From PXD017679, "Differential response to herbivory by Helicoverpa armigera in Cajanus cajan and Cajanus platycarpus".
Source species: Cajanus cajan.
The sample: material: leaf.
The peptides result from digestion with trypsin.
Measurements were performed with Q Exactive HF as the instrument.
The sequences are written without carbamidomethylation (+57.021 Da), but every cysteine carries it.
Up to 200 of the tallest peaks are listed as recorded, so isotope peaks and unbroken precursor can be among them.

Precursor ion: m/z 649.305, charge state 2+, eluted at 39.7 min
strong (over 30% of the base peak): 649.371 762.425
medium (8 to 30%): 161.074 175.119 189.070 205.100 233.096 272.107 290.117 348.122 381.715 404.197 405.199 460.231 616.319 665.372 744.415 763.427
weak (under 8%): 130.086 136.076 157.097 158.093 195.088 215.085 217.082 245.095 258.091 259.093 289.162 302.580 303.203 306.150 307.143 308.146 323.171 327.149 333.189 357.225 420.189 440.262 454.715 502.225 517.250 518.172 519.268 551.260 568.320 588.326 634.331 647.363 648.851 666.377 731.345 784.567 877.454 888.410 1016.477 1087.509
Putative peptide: GMTMDPPGAHGVK [99%]
Molecular formula: C54H88N16O17S2; Calculated monoisotopic mass: 1296.5955 Da; Bond coverage: 8 of 12; Species: Cajanus cajan; Neutral mass: 1296.595 Da
Annotated peaks: y1-NH3 at 130.086 | int. GV at 157.097 | a2 at 161.074 | b2 at 189.070 | int. HG at 195.088 | int. MT-CO at 205.100 | int. MT-H2O at 215.085 | int. MT at 233.096 | b3-H2O at 272.107 | b3 at 290.117 | y3 at 303.203 | int. PPGA at 323.171 | y7²⁺ at 333.189 | int. TMD at 348.122 | y8²⁺ at 381.715 | y4 at 440.262 | int. PPGAH at 460.231 | int. PPGAHG at 517.250 | b5-H2O at 518.172 | int. PGAHGV at 519.268 | y6 at 568.320 | y7 at 665.372 | y7+i at 666.377 | y8 at 762.425 | y8+i at 763.427 | y9 at 877.454